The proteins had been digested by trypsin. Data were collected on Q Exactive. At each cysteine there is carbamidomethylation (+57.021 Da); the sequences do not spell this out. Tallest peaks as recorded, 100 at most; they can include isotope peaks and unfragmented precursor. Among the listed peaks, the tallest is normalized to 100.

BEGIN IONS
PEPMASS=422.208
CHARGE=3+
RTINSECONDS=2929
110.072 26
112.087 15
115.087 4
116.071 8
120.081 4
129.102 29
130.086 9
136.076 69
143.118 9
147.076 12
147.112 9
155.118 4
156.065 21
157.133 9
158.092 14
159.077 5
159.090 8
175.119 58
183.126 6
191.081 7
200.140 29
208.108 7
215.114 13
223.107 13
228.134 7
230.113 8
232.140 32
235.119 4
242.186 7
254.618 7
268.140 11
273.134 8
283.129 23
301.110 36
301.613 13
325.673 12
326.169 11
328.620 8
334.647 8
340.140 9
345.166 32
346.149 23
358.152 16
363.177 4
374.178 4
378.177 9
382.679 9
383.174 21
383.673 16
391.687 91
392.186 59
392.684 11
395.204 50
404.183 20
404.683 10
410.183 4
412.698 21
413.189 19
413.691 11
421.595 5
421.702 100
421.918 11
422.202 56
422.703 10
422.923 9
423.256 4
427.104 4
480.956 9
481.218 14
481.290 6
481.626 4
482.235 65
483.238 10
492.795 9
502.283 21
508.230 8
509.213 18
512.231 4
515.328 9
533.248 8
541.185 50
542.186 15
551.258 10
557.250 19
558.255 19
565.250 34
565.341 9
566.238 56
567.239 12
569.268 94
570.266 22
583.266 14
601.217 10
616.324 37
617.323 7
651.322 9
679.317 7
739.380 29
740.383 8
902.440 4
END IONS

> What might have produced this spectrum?
QPHYGISSYGR (confidence 99%)

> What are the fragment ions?
175.119 (y1), 232.140 (y2), 395.204 (y3), 482.235 (y4), 569.268 (y5), 739.380 (y7), 902.440 (y8), 363.177 (b3), 583.266 (b5), 158.092 (y1-NH3), 215.114 (y2-NH3), 378.177 (y3-NH3), 551.258 (y5-H2O), 208.108 (b2-H2O), 345.166 (b3-H2O), 346.149 (b3-NH3), 508.230 (b4-H2O), 509.213 (b4-NH3), 254.618 (b4-H2O(2+)), 565.250 (b5-H2O), 566.238 (b5-NH3), 283.129 (b5-H2O(2+)), 679.317 (b6-NH3), 235.119 (internal PH), 358.152 (internal HYG), 110.072 (imm H), 112.087 (imm R-NH3), 136.076 (imm Y), 483.238 (y4 13C), 567.239 (b5-NH3 13C), 740.383 (y7 13C)